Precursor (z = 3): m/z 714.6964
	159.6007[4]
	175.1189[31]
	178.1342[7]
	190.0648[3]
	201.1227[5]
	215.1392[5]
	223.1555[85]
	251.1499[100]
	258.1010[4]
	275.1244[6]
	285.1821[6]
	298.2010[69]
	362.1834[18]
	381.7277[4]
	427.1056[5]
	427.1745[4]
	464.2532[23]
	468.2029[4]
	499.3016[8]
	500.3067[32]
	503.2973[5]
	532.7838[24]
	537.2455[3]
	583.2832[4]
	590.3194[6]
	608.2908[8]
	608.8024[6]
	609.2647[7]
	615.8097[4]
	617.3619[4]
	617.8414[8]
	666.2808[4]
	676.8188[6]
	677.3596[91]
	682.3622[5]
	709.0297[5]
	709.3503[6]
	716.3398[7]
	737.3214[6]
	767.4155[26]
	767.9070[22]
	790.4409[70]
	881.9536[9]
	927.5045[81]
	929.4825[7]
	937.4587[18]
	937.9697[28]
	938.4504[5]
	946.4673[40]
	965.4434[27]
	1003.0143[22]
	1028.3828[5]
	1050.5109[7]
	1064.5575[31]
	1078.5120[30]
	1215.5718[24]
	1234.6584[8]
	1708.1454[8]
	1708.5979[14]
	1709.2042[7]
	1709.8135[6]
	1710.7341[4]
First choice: HLENDGLEGLHHISSSLQR (very strong, 99%)
Calculated monoisotopic mass: 2141.0614 Da
Bond coverage: 15 of 18
Observed mass: 2141.067 Da
Order not fixed by the main ion series: N4-D5, S16-Q18
Peak labels: 175.1189: y1, 201.1227: internal IS, 223.1555: a2, 251.1499: b2, 275.1244: internal HH, 362.1834: b3-H2O, 464.2532: y8 2+, 503.2973: y4, 532.7838: y9 2+, 590.3194: y5, 608.2908: b11 2+, 609.2647: b5, 617.8414: y11 2+, 666.2808: b6, 676.8188: b12 2+, 677.3596: y6, 682.3622: y12 2+, 709.0297: parent-NH3 3+, 767.4155: y14 2+, 790.4409: y7, 881.9536: y16 2+, 927.5045: y8, 937.4587: y17-H2O 2+, 937.9697: y17-NH3 2+, 946.4673: y17 2+, 965.4434: b9, 1003.0143: y18 2+, 1064.5575: y9, 1078.5120: b10, 1215.5718: b11, 1234.6584: y11, 1709.8135: b16-NH3

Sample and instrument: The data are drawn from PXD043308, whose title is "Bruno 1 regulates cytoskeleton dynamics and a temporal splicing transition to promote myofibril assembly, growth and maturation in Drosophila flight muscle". The sample analysed here came from Drosophila melanogaster. The sample: material: flight muscle. The sample was digested using trypsin. Setup: Q Exactive HF, HCD.